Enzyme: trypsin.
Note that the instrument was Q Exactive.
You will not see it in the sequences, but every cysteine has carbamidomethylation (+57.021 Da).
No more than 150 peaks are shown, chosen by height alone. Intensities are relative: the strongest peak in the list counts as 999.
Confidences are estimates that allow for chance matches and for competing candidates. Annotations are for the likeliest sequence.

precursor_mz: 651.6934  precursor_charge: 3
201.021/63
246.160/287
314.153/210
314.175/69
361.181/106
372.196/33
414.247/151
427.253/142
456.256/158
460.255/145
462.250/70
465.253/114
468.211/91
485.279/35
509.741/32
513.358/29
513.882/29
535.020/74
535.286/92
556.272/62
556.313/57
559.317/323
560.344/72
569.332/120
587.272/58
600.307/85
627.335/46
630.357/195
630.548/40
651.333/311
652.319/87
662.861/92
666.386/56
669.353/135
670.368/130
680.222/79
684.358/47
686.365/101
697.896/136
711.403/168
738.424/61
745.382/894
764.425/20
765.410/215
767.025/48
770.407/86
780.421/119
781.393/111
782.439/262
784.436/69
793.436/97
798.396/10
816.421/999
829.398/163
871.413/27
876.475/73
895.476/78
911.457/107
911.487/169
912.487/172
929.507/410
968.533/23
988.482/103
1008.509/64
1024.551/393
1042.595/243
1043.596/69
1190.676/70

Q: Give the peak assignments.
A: 246.160 is y2, 361.181 is y3, 427.253 is internal-LEAL, 456.256 is y9-H2O^2, 460.255 is y4, 465.253 is y9^2, 559.317 is y5, 630.357 is y6, 669.353 is b6, 745.382 is y7, 764.425 is b7-H2O, 765.410 is b7-NH3, 782.439 is b7, 798.396 is y8-H2O, 816.421 is y8, 911.487 is b8, 912.487 is y9-NH3, 929.507 is y9, 1024.551 is b9, 1042.595 is y10, 1043.596 is y10 isotope, 1190.676 is b11-H2O

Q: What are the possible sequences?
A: LNQLEALEILADAVVN[Deamidated]AR - firm, 98%

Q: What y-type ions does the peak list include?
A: y2, y3, y4, y5, y6, y7, y8, y9 and y10.